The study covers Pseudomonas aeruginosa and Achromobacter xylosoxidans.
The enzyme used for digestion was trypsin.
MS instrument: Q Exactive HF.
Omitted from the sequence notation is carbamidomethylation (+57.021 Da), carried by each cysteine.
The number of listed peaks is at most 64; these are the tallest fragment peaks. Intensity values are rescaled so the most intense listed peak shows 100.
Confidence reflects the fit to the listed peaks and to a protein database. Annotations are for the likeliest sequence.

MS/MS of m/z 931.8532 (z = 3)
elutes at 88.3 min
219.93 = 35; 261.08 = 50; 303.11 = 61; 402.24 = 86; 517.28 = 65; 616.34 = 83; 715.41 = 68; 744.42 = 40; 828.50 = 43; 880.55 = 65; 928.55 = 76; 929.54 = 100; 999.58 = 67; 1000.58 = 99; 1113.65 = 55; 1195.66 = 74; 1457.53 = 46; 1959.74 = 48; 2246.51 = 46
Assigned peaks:
y3: 402.24
y4: 517.28
y5: 616.34
y6: 715.41
y7: 828.50
y8: 929.54
y9: 1000.58
y10: 1113.65
b8: 880.55
b11: 1195.66
Interpretation: SSRPLLIIAEDVEGEALATLVVN(+0.98)NIR [good, 85%] / anything else [speculative, 15%]
Modifications: deamidation on N23
Molecular formula: C122H209N33O41
Monoisotopic mass: 2792.5284 Da
Mass error: +3.4 ppm
Explained intensity: 61%
From protein: Chaperonin GroEL (groL, A0A2T5CXS4)
Position in protein: 243-268
Species: Alcaligenes xylosoxydans
Residues whose order the peaks leave open: S1-I8, A9-D11, V12-A16, N24-R26